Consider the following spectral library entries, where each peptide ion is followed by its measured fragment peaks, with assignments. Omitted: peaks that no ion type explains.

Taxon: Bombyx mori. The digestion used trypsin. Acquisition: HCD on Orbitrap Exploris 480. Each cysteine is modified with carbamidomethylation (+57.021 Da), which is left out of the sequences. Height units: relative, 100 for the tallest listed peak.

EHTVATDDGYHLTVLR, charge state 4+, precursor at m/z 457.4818
173.129 21 int(TV-CO)
175.119 85 y1+
201.124 21 int(TV)
249.099 26 b2-H2O+
267.109 49 b2+
350.147 47 b3-H2O+
368.156 37 b3+
369.735 52 y6++
387.268 21 y3+
449.214 35 b4-H2O+
467.227 26 b4+
479.778 38 y8++
488.320 94 y4+
520.254 19 b5-H2O+
537.294 39 y9++
538.262 26 b5+
594.801 28 y10++
601.404 100 y5+
738.462 52 y6+
Estimated probability: 99%